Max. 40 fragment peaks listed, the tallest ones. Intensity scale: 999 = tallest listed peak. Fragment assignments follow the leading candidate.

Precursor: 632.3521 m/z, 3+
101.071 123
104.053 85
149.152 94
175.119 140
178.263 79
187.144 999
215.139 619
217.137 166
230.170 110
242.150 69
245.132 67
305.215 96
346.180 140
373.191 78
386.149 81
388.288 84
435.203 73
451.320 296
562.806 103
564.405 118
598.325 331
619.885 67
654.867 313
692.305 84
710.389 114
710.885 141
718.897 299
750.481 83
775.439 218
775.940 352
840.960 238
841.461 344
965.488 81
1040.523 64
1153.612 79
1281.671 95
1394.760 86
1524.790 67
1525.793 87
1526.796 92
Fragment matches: 175.119 is y1 +R; 435.203 is y3 +ME; 692.305 is y5 +QE; 562.806 is y6++ +K(+304.21); 598.325 is y7++ +A; 654.867 is y8++ +I; 718.897 is y9++ +Q; 775.439 is y10++ +L; 840.960 is y11++ +M; 215.139 is b2 +TL; 346.180 is b3 +M; 710.389 is y9-NH3++; 187.144 is a2; 217.137 is int LM-CO; 242.150 is int LQ; 245.132 is int LM; 373.191 is int MLQ; 101.071 is Q immonium; 104.053 is M immonium; 305.215 is whole tag; 710.885 is y9-NH3++ M+1; 775.940 is y10++ M+1; 841.461 is y11++ M+1
Best hit: TLMLQIAK(+304.21)QEMER - very strong, 99%
Share of listed intensity explained: 76%
Organism: Mus musculus
Residues the ladder does not order: T1-L2, Q9-E10, M11-E12

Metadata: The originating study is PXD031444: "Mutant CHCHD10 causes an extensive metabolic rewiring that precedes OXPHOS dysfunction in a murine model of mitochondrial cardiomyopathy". Source organism: Mus musculus. Conditions of this sample: material: heart. Proteins were digested with trypsin. Peptides were fragmented with HCD and the spectra were recorded on Orbitrap Fusion Lumos.